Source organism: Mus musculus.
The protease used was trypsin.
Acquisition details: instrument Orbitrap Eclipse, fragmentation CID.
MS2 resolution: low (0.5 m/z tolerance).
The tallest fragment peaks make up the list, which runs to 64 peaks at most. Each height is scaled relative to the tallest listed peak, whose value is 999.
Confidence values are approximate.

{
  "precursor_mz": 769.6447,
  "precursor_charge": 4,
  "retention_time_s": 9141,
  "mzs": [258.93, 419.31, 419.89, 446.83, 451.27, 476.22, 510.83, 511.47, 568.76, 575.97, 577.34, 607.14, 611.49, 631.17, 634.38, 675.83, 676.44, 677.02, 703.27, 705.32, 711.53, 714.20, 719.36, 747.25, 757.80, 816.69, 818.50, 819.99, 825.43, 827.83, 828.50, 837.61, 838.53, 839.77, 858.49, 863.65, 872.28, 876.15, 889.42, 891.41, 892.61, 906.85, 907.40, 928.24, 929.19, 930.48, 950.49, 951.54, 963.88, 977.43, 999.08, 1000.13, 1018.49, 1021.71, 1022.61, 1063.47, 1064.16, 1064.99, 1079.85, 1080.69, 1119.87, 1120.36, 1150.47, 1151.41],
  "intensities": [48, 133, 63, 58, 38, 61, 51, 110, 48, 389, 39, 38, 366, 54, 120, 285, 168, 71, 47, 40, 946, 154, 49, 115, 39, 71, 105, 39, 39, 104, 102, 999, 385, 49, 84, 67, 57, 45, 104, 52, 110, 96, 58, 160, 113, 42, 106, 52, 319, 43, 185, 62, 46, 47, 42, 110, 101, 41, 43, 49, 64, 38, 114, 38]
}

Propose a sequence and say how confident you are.
[TMTpro]-EAEEEEEAEAVEYLAELPEPLLLR
Confidence: very strong

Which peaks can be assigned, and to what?
611.49  y5
837.61  y7 +PE
419.31  y7 2+
950.49  y8 +L
1079.85  y9 +E
714.20  y12 2+ +YLA
827.83  y14 2+ +VE
863.65  y15 2+ +A
928.24  y16 2+ +E
634.38  b3 +[TMTpro]-EAE
892.61  b5 +EE
511.47  b6 2+ +E
1150.47  b7 +E
675.83  b9 2+ +AE
711.53  b10 2+ +A
825.43  b12 2+ +VE
906.85  b13 2+ +Y
999.08  b15 2+ +LA
1063.47  b16 2+ +E
575.97  y10 2+ or b7 2+
963.88  y17 2+ or b14 2+
838.53  y7 isotope
951.54  y8 isotope
1151.41  b7 isotope